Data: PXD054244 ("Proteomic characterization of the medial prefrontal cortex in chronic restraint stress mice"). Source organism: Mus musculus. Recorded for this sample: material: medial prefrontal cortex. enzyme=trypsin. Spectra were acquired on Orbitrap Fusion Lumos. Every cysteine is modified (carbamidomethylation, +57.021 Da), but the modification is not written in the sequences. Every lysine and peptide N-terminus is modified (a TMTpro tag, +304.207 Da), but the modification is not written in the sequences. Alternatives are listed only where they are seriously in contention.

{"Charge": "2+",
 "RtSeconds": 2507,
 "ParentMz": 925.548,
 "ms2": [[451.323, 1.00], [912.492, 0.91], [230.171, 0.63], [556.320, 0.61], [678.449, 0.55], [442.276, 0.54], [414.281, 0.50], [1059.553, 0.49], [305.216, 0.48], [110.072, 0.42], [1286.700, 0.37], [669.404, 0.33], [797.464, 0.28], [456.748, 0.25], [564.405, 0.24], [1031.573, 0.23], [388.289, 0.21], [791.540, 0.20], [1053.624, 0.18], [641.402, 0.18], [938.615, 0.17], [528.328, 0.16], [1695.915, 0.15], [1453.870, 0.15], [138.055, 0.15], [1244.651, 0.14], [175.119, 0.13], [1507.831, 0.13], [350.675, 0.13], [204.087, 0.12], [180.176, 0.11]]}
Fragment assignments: 451.323 = y1 +K, 564.405 = y2 +I, 678.449 = y3 +N, 791.540 = y4 +I, 938.615 = y5 +F, 1053.624 = y6 +D, 442.276 = b1 +H, 556.320 = b2 +N, 669.404 = b3 +L, 797.464 = b4 +Q, 912.492 = b5 +D, 456.748 = b5 2+, 1059.553 = b6 +F, 1286.700 = b8 +IN, 414.281 = a1, 528.328 = a2, 641.402 = a3, 110.072 = Imm-H, 305.216 = whole tag
Putative peptide: HNLQDFINIK (prob. 99%)
Modifications: only the fixed ones | Chemical formula: C72[13C]14H138N18[15N]4O22 | Theoretical neutral mass: 1849.0707 Da | Matched intensity: 78% | Bonds covered: 9 of 9 | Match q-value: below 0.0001 | From protein: Microtubule-associated protein 1B (Map1b, P14873) | Precursor neutral mass: 1849.081 Da | Order not shown by the fragments: none